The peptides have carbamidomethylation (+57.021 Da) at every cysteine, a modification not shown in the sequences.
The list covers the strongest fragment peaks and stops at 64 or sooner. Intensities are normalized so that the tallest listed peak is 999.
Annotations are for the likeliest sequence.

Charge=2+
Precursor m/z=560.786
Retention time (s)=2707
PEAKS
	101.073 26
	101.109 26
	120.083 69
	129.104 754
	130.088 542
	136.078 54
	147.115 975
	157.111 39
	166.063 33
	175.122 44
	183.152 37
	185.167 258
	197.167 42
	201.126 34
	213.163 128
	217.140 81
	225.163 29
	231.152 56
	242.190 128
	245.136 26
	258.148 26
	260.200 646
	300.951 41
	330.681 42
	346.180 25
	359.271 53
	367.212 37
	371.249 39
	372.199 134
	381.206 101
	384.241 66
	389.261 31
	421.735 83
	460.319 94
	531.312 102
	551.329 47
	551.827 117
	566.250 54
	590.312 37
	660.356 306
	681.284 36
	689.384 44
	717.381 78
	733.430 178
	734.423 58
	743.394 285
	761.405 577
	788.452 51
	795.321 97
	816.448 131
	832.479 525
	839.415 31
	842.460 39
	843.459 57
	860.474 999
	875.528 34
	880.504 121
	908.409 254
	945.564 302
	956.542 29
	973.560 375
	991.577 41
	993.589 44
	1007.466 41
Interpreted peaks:
| m/z | ion |
|---|---|
| 175.122 | y1 |
| 566.250 | y4 |
| 681.284 | y5 |
| 795.321 | y6 |
| 908.409 | y7 |
| 1007.466 | y8 |
| 213.163 | b2 |
| 157.111 | y1-H2O |
| 185.167 | a2 |
Peptide: IVLNDMMER (0.90)
Elemental formula: C46H81N13O15S2
Calculated monoisotopic mass: 1119.5417 Da
Intensity explained: 10%
Bond coverage: 6 of 8
Neutral mass: 1119.557 Da

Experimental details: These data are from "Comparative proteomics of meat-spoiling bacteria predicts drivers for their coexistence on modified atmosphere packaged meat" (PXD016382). Proteins were digested with trypsin. The fragmentation method was HCD, and the measurements were made on Q Exactive HF-X.